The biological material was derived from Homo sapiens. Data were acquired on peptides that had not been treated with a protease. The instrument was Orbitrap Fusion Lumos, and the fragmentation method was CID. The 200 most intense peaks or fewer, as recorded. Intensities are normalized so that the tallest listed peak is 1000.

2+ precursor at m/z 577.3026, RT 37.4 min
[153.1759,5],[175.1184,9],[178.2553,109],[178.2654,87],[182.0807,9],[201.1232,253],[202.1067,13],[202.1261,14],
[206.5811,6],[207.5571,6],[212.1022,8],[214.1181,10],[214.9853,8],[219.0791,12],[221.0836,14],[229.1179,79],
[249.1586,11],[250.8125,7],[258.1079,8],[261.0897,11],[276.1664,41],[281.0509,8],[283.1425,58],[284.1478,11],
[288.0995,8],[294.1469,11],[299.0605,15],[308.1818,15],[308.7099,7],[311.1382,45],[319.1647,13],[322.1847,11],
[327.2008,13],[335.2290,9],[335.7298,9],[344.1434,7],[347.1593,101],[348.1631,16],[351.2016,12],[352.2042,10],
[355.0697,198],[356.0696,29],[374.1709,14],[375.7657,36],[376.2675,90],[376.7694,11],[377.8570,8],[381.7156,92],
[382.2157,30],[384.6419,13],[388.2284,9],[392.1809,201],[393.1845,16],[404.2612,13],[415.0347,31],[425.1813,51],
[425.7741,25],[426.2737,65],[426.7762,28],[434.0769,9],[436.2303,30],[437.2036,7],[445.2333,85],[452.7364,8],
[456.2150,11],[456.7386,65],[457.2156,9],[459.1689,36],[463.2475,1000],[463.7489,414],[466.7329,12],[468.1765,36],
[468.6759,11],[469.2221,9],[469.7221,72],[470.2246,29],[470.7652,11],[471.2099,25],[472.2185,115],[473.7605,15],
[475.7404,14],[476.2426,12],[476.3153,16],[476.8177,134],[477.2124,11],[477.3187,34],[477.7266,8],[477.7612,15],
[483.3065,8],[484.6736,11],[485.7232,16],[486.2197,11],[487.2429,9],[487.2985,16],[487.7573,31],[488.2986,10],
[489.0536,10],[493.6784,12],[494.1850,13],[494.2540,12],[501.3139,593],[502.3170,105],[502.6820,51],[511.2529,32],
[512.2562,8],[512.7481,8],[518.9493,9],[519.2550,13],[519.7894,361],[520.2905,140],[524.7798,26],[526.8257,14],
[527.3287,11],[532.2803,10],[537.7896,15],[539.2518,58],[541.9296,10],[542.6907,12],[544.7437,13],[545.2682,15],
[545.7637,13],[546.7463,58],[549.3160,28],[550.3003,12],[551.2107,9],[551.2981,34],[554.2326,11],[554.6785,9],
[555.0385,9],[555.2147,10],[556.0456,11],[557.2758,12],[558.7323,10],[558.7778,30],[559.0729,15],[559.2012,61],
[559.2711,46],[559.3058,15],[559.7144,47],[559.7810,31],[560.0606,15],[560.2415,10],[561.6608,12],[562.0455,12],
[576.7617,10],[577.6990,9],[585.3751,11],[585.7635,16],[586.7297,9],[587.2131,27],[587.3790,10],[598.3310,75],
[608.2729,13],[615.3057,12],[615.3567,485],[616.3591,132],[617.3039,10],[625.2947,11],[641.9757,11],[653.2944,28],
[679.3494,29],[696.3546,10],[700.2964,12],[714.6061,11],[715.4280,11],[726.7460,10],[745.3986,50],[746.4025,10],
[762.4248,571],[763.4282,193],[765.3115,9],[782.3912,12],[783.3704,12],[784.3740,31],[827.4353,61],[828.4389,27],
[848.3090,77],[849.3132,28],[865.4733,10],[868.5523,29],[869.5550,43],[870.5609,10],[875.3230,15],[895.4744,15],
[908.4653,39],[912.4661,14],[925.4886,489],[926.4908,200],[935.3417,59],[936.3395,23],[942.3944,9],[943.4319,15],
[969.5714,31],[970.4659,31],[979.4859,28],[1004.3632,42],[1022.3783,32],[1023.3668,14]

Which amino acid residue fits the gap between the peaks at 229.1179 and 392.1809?
A difference of 163.0630 is observed; it matches tyrosine (Y), residue mass 163.0633.

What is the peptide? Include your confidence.
DIYFNPKTR
Conf.: 99%
Alternatives: none found

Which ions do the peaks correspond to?
175.1184: y1; 201.1232: a2; 202.1261: a2 iso1; 212.1022: int. NP; 229.1179: b2; 276.1664: y2; 283.1425: int. YF-28; 284.1478: int. YF-28 iso1; 308.1818: y5^2; 311.1382: int. YF; 327.2008: int. PKT; 374.1709: b3-18; 381.7156: y6^2; 382.2157: y6^2 iso1; 392.1809: b3; 393.1845: b3 iso1; 404.2612: y3; 425.1813: int. YFN; 463.2475: y7^2; 463.7489: y7^2 iso1; 483.3065: y4-18; 501.3139: y4; 502.3170: y4 iso1; 511.2529: a4; 512.2562: a4 iso1; 519.7894: y8^2; 520.2905: y8^2 iso1; 539.2518: b4; 598.3310: y5-17; 615.3567: y5; 616.3591: y5 iso1; 625.2947: a5; 653.2944: b5; 745.3986: y6-17; 746.4025: y6-17 iso1; 762.4248: y6; 763.4282: y6 iso1; 908.4653: y7-17; 925.4886: y7; 926.4908: y7 iso1; 979.4859: b8